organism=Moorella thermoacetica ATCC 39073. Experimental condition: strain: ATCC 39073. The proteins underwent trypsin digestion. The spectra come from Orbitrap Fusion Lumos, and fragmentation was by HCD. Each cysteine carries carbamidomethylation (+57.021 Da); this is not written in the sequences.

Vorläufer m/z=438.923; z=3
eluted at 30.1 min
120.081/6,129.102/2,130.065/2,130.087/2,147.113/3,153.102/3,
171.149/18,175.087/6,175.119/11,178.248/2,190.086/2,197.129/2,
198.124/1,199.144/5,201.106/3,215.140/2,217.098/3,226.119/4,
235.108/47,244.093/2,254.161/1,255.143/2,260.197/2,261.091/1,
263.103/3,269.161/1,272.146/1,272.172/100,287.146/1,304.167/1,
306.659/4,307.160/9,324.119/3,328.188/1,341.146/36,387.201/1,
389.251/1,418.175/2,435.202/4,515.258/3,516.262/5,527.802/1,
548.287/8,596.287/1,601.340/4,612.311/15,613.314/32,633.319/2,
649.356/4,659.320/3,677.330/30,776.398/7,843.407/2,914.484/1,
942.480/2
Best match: LFRPANEQVIK (very likely, 90%)
Modifications: none | Formula: C60H99N17O16 | Explained intensity: 5% | Source protein: Large ribosomal subunit protein bL20 (rplT, Q2RHN2) | Location: 31-41
Marked peaks:
120.081 imm F
129.102 y1-18
130.087 y1-17
147.113 y1
260.197 y2
527.802 y9^2
601.340 y10^2
Further peaks fit a co-eluting peptide: VVEIMER (2+), giving y1 175.119, b2 199.144, b3 328.188, y3 435.202, y4 548.287, y5 677.330, y6 776.398